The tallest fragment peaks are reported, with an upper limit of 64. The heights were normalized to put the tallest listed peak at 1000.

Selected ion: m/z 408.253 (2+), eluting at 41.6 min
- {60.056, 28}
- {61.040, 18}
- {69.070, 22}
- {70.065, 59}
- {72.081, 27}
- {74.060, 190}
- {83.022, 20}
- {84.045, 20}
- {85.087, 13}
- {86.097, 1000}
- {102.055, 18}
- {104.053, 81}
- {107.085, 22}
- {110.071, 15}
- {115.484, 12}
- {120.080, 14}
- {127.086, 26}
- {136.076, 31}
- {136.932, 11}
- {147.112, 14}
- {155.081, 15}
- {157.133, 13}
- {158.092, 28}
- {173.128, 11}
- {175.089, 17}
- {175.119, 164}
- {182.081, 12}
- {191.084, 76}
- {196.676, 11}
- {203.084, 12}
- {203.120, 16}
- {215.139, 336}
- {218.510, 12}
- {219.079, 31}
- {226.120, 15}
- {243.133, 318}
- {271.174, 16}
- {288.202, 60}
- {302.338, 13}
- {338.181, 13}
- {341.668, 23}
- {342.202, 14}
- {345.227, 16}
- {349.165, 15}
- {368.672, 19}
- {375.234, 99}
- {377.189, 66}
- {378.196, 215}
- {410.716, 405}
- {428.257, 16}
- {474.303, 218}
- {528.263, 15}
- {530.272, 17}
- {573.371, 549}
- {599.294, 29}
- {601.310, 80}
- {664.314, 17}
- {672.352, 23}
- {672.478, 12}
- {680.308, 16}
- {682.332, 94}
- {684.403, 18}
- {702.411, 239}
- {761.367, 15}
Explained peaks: 175.119 [y1], 288.202 [y2], 375.234 [y3], 474.303 [y4], 573.371 [y5], 702.411 [y6], 243.133 [b2], 342.202 [b3], 158.092 [y1-NH3], 271.174 [y2-NH3], 684.403 [y6-H2O], 215.139 [a2], 72.081 [imm. V], 84.045 [imm. E-H2O], 86.097 [imm. L/I], 102.055 [imm. E]
Best candidate: IEVVSLR [99%]
PTMs: none
Matched intensity: 62%
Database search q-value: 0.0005
Observed mass: 814.491 Da
Stretches of unproven order: none

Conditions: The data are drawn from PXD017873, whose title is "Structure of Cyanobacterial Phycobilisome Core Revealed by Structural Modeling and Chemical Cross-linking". Species of origin: Synechocystis sp. PCC 6803 substr. GT-S. Digested with trypsin. Measured on Q Exactive HF.